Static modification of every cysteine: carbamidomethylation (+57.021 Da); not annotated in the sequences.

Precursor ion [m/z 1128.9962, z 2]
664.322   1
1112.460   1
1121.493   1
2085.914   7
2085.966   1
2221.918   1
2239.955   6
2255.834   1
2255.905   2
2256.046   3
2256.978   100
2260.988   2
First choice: GNPSGGFQNNTNNSGFNNGGFR - 0.60
Neutral mass: 2255.978 Da
Interpreted peaks: y6 (664.322), y20 (2085.914), precursor (2256.978)

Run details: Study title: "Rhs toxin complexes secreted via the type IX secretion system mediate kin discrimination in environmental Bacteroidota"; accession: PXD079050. Organism(s): Chryseobacterium nematophagum. The study asks how Rhs toxin complexes (RtnA, RtnB, RtnC) of Chryseobacterium nematophagum are secreted and whether secretion depends on the type IX secretion system. Culture supernatant proteins (secretomes) from wild type and a T9SS mutant were compared by label-free proteomics, three replicates each. Experimental condition: material: culture supernatant (secreted proteins); time: overnight culture; extract: TCA precipitation. The protease used was trypsin. The mass spectrometer was timsTOF HT.